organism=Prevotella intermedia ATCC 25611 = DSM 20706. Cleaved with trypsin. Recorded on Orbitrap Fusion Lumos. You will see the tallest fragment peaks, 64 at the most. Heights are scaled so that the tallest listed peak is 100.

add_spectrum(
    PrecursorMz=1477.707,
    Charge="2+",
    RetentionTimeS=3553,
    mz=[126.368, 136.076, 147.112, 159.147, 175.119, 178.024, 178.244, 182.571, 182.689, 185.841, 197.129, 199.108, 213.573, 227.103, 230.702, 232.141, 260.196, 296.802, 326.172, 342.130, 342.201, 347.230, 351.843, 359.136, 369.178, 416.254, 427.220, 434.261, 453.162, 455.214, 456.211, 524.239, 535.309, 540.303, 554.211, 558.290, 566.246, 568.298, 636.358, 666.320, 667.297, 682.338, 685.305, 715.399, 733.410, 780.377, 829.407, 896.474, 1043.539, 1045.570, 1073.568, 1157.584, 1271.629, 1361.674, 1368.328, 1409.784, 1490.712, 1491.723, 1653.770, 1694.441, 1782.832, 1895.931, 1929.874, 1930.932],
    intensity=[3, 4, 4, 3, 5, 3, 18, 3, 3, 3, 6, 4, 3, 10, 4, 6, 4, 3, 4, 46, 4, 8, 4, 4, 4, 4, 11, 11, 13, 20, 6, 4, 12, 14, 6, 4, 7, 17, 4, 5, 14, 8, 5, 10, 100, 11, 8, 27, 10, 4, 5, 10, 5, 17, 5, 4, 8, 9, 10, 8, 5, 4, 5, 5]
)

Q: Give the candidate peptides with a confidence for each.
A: ITEPEDLLNFEYEGFNFYPTTSSLK - almost certain

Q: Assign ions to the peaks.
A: 136.076 -> imm(Y), 147.112 -> y1, 197.129 -> b2-H2O, 199.108 -> int. PT, 227.103 -> int. EP, 260.196 -> y2, 326.172 -> b3-H2O, 342.130 -> int. PED, 342.201 -> int. DLL, 347.230 -> y3, 416.254 -> y4-H2O, 434.261 -> y4, 455.214 -> int. PEDL, 535.309 -> y5, 568.298 -> int. PEDLL, 636.358 -> y6, 667.297 -> b6-H2O, 682.338 -> int. PEDLLN, 685.305 -> b6, 715.399 -> y7-H2O, 733.410 -> y7, 780.377 -> b7-H2O, 896.474 -> y8, 1043.539 -> y9, 1157.584 -> y10, 1361.674 -> y12, 1490.712 -> y13, 1491.723 -> y13 13C, 1653.770 -> y14, 1782.832 -> y15, 1929.874 -> y16

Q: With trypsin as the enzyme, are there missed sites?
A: Count: 0.